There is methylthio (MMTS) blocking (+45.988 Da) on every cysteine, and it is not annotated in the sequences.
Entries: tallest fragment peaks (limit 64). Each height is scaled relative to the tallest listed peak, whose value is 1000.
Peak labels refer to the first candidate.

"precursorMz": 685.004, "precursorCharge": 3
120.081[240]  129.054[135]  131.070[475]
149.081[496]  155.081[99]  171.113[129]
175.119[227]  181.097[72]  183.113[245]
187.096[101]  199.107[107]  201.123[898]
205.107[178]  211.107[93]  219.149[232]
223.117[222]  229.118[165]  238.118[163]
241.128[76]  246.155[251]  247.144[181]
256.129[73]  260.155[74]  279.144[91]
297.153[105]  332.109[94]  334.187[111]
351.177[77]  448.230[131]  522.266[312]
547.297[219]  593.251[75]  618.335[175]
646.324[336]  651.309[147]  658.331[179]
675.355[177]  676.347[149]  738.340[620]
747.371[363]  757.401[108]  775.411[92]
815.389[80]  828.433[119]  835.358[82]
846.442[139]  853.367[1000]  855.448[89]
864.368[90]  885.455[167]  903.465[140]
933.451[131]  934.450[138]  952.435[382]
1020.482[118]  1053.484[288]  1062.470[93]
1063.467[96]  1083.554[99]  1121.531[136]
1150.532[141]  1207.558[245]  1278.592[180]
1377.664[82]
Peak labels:
  175.12 y1 +R
  246.16 y2 +A
  522.27 y4 +FE
  651.31 y5 +E
  738.34 y6 +S
  853.37 y7 +D
  952.44 y8 +V
  1053.48 y9 +T
  1150.53 y10 +P
  1207.56 y11 +G
  1278.59 y12 +A
  1377.66 y13 +V
  229.12 b2 +EV
  775.41 b7
  846.44 b8 +A
  903.47 b9 +G
  658.33 b13^2
  835.36 y7-18
  211.11 b2-18
  757.40 b7-18
  828.43 b8-18
  885.46 b9-18
  1083.55 b11-18
  201.12 a2
  155.08 internal GP
  171.11 internal VA
  181.10 internal PT-18
  199.11 internal PT
  238.12 internal GPT-18
  256.13 internal GPT
  332.11 internal DSE
  334.19 internal PVH
  351.18 internal VHN
  448.23 internal PVHN
  547.30 internal PVHNV
  618.34 internal PVHNVA
  120.08 imm. F
Sequence: EVPVHNVAGPTVDSEFEAR, confident, 99%
Modifications: none | Formula: C89H137N25O31 | Protein match: Nitrate/nitrite transporter (AXG93_1587s1330, A0A176WRI5) | Location: 20-38 | Species: Marchantia polymorpha | Order taken from the database: E1-V2, P3-N6, F16-E17

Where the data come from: The analysed material came from Marchantia polymorpha. Peptides were generated by digestion with trypsin. Instrument = Orbitrap Exploris 480; fragmentation = HCD.